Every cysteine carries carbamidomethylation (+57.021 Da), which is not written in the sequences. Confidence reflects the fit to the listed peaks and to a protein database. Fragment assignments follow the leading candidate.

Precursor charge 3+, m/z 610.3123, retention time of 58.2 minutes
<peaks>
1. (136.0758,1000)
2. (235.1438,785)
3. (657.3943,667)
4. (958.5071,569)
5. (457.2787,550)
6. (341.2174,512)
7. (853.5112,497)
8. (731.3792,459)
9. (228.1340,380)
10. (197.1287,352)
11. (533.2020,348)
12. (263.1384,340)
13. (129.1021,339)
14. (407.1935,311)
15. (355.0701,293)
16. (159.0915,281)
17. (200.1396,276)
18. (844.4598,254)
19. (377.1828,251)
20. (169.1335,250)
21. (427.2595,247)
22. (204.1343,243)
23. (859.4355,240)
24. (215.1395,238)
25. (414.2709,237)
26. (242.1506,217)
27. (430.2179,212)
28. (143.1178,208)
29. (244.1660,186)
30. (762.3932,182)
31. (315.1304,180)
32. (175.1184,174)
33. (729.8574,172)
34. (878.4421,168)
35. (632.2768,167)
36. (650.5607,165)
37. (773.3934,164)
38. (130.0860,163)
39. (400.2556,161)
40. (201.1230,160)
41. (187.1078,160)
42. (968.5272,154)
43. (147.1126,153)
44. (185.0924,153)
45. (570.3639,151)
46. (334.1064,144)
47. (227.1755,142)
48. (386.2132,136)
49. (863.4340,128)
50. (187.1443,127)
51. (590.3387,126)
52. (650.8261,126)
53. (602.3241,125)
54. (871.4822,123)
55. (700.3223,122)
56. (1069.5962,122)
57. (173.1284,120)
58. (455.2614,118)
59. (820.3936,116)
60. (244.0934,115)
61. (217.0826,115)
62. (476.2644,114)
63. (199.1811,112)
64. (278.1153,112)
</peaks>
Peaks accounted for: 147.1126 y1 +K | 204.1343 y2 +G | 400.2556 y4 +PV | 457.2787 y5 +G | 570.3639 y6 +I | 657.3943 y7 +S | 853.5112 y9 +PV | 427.2595 y9^2 | 968.5272 y10 +D | 1069.5962 y11 +T | 334.1064 b3 +MSD | 533.2020 b5 +AQ | 632.2768 b6 +V | 129.1021 y1-18 | 130.0860 y1-17 | 187.1078 y2-17 | 476.2644 y10-17^2 | 315.1304 internal DAQ
Candidate: MSDAQVQTDPVSIGPVGK 0.99
Mods: none | Calculated monoisotopic mass: 1827.9037 Da | Mass error: +6.2 ppm | Explained intensity: 29% | Backbone bonds with an ion: 12 of 17 | Protein match: Breast carcinoma-amplified sequence 1 homolog (Bcas1, Q80YN3) | Species: Mus musculus

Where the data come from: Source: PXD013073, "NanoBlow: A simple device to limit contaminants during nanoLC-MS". Derived from Mus musculus. The sample: material: brain tryptic digest; dose: 100 ng peptide injected. The protease used was trypsin. Spectra from Q Exactive, fragmentation method HCD.